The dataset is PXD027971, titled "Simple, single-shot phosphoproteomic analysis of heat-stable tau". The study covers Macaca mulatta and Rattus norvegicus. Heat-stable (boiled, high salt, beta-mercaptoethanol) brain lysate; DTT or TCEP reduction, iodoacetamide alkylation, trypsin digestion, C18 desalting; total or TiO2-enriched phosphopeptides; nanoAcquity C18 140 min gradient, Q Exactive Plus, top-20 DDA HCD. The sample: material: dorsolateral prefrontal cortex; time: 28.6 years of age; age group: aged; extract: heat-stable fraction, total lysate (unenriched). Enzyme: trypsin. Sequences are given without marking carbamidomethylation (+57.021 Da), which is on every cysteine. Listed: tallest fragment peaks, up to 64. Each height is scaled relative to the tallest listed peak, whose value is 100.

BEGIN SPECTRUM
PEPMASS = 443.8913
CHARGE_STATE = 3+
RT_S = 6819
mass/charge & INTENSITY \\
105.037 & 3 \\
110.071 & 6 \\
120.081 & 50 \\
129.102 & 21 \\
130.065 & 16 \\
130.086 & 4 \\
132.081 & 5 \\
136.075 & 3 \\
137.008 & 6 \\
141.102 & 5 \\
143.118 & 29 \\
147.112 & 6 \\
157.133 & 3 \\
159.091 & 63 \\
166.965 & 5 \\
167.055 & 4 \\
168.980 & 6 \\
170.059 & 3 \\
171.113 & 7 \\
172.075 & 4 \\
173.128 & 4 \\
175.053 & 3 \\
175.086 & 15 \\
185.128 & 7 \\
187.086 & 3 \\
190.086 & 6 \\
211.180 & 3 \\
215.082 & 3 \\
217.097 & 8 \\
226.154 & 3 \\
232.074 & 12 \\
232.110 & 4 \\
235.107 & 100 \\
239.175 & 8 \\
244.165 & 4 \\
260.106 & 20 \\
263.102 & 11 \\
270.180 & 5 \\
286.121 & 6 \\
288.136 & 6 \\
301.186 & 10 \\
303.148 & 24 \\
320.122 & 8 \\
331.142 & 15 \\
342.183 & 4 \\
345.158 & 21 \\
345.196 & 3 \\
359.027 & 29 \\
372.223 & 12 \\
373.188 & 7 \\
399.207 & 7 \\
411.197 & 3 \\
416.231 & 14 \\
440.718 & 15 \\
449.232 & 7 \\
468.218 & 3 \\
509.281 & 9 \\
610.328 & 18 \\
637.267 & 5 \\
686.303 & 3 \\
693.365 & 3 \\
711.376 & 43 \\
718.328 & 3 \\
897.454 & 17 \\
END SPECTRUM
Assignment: DFGLWTTHAGPK, probability 99%
Formula: C62H88N16O17
Theoretical neutral mass: 1328.6513 Da
Share of listed intensity explained: 59%
Bond coverage: 10 of 11
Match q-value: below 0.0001
Protein match: MAP6 domain-containing protein 1 (MAP6D1, H9FZZ6)
Position in protein: 72-83
Organism: Macaca mulatta
Fragment annotation: immonium H = 110.071; immonium F = 120.081; y1-H2O+ = 129.102; y1-NH3+ = 130.086; internal GL-CO = 143.118; y1+ = 147.112; immonium W = 159.091; internal GL = 171.113; y2-H2O+ = 226.154; a2+ = 235.107; y2+ = 244.165; b2+ = 263.102; y3+ = 301.186; b3+ = 320.122; y4+ = 372.223; internal TTHA = 411.197; y8-NH3++ = 440.718; y8++ = 449.232; y5+ = 509.281; y6+ = 610.328; y7-H2O+ = 693.365; y7+ = 711.376; y8+ = 897.454